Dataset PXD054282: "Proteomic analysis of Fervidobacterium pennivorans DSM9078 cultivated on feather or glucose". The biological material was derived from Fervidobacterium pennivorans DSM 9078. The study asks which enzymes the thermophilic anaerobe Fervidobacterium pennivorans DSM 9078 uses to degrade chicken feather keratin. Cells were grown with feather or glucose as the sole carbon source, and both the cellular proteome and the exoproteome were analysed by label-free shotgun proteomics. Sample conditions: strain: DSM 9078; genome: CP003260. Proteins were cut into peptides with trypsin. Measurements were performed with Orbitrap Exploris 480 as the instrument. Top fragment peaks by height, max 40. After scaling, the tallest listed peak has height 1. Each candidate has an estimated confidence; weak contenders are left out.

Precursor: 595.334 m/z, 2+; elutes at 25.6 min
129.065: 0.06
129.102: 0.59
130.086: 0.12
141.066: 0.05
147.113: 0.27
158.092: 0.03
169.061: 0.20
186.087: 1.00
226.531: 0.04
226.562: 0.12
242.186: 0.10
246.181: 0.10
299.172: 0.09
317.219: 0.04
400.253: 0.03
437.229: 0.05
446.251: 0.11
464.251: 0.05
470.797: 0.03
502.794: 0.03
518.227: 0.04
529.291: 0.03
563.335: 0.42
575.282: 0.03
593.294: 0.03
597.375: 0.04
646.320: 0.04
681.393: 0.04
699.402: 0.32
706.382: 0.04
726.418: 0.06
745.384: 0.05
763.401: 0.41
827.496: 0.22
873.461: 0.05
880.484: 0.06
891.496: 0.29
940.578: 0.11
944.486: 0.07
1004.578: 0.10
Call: GQIKGLEM[Oxidation]AVK
Assignment confidence: 99%
Matched intensity: 92% | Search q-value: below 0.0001 | Neutral mass: 1188.653 Da
Annotated peaks:
| m/z | ion |
|---|---|
| 147.113 | y1 |
| 246.181 | y2 |
| 317.219 | y3 |
| 464.251 | y4 |
| 593.294 | y5 |
| 706.382 | y6 |
| 763.401 | y7 |
| 891.496 | y8 |
| 446.251 | y8 2+ |
| 1004.578 | y9 |
| 502.794 | y9 2+ |
| 186.087 | b2 |
| 299.172 | b3 |
| 597.375 | b6 |
| 726.418 | b7 |
| 873.461 | b8 |
| 437.229 | b8 2+ |
| 944.486 | b9 |
| 129.102 | y1-H2O |
| 130.086 | y1-NH3 |
| 400.253 | y4-CH4SO |
| 575.282 | y5-H2O |
| 699.402 | y7-CH4SO |
| 745.384 | y7-H2O |
| 827.496 | y8-CH4SO |
| 940.578 | y9-CH4SO |
| 470.797 | y9-CH4SO 2+ |
| 169.061 | b2-NH3 |
| 880.484 | b9-CH4SO |
| 158.092 | a2 |
| 563.335 | prec-CH4SO 2+ |
| 242.186 | internal-IK |